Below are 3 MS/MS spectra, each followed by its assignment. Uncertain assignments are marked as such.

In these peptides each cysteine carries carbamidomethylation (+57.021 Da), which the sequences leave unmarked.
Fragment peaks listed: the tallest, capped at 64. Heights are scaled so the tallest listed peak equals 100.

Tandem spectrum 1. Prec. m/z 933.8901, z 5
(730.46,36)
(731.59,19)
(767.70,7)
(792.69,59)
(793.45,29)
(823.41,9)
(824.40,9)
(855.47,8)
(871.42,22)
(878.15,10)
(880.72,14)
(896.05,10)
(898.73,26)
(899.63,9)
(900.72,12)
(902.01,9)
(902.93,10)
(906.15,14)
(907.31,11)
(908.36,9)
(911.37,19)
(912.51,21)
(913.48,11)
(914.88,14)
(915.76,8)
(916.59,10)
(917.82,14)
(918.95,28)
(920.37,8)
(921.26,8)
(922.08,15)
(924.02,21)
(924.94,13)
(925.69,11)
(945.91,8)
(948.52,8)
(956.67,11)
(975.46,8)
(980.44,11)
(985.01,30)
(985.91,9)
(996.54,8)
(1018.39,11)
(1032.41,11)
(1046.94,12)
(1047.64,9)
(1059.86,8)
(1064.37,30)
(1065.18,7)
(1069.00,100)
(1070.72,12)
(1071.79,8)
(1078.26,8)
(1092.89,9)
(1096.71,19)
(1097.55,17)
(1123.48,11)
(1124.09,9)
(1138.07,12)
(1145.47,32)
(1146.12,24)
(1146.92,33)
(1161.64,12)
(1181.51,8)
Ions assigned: nothing assigned
Ranking: unassigned

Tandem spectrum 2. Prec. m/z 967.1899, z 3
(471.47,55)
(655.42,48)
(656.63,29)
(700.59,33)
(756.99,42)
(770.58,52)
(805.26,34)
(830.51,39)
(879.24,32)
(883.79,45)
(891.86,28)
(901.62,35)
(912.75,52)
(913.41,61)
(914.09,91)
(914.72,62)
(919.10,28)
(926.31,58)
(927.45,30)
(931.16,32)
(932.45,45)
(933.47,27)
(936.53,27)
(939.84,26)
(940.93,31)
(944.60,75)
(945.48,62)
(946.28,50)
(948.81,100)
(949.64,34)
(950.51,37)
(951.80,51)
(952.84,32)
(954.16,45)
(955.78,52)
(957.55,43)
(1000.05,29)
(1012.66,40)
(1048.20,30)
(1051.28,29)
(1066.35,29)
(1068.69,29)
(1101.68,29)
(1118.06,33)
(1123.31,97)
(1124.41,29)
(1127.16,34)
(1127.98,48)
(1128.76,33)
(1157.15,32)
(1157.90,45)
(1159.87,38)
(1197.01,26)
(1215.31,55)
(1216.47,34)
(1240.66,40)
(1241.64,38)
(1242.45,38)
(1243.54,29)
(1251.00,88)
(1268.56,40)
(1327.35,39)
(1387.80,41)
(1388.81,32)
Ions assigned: nothing assigned
Ranking: unassigned

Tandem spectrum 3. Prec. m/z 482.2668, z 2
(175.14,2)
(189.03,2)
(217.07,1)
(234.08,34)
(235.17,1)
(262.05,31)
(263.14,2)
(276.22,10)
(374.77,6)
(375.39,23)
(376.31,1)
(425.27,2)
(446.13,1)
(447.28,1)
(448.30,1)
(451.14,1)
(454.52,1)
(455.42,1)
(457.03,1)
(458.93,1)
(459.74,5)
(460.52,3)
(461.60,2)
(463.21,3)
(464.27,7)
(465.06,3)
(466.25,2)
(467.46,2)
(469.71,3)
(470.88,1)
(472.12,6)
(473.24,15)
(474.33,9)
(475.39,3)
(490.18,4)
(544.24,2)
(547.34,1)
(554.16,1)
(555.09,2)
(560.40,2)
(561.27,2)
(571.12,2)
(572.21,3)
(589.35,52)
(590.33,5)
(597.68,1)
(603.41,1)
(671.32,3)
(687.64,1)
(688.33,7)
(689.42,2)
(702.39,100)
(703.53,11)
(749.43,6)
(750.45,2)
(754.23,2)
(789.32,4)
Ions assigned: nothing assigned
Ranking: not identified

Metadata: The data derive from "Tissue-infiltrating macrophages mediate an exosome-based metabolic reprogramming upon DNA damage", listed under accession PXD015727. Sample: Mus musculus. Cleaved with trypsin. Instrument = LTQ Orbitrap. Low-resolution MS/MS; allow 0.5 m/z on fragment masses.